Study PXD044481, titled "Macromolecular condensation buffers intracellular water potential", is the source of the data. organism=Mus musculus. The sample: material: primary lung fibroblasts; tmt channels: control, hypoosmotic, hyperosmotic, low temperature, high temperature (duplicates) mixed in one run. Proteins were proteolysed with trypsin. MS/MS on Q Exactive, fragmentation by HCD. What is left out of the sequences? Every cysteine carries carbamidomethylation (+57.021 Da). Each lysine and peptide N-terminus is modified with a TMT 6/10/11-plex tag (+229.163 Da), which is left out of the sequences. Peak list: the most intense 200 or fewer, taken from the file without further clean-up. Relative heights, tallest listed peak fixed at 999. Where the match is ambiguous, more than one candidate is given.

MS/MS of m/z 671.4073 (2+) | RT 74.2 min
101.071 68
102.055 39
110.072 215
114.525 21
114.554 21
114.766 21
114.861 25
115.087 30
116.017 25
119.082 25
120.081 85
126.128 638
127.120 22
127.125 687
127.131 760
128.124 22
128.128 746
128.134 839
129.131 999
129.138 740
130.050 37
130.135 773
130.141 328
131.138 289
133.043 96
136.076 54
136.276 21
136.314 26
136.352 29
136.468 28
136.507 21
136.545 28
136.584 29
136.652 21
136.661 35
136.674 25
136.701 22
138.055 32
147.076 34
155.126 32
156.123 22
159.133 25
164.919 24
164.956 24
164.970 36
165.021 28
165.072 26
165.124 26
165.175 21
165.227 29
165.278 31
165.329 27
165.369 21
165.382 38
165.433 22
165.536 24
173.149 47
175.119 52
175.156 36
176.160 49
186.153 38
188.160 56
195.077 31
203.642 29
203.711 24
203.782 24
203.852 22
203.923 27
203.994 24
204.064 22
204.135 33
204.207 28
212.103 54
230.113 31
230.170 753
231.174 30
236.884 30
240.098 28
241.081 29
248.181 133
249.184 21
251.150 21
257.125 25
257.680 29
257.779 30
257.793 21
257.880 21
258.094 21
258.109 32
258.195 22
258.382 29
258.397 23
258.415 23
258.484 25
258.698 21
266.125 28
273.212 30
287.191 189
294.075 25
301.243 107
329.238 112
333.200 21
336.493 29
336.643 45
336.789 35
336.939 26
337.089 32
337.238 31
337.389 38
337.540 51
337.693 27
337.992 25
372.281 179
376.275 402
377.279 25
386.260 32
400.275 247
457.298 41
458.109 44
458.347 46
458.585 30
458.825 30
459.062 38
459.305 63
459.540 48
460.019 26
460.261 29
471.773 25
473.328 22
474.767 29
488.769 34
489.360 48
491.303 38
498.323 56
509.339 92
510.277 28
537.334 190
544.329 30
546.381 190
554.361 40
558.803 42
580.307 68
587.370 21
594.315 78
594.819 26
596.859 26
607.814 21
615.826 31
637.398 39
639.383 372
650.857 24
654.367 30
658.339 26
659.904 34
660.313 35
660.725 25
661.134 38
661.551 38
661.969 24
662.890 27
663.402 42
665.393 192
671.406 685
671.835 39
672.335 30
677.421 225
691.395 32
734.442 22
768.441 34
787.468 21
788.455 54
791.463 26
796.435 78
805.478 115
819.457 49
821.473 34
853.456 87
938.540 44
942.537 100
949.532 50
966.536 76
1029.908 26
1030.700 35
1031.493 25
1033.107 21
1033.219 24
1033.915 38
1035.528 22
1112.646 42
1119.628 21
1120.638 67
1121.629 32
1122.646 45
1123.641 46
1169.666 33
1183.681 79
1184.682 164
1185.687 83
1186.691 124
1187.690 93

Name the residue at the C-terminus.
K, that is, lysine.

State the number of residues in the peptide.
Length: 8 residues.

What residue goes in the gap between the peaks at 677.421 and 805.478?
The gap amounts to 128.057; the matching residue is glutamine (Q) at residue mass 128.059.

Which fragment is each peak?
129.13 [reporter ion], 128.13 [reporter ion], 130.14 [reporter ion], 127.13 [reporter ion], 230.17 [whole tag], 128.13 [reporter ion], 129.14 [reporter ion], 127.13 [reporter ion], 671.41 [prec^2+], 126.13 [reporter ion], 376.28 [y1], 130.14 [reporter ion], 131.14 [reporter ion], 400.28 [b2], 677.42 [y4], 110.07 [immonium H], 665.39 [b4], 546.38 [y3], 537.33 [b3], 287.19 [b1], 372.28 [a2], 805.48 [y5], 942.54 [y6], 509.34 [a3], 853.46 [b6], 796.44 [b5], 966.54 [b7], 101.07 [immonium Q], 788.46 [y5-NH3], 489.36 [y2], 938.54 [a7], 637.40 [a4], 768.44 [a5], 231.17 [whole tag isotope], 474.77 [b7-H2O^2+], 662.89 [prec-NH3^2+], 471.77 [y6^2+], 377.28 [y1 isotope], 127.12 [reporter ion], 128.12 [reporter ion], 333.20 [b4^2+]

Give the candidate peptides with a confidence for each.
GLHQMGIK
Posterior probability: 0.99

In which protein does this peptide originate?
Filamin-C (Flnc, Q8VHX6), residues 1833 to 1840.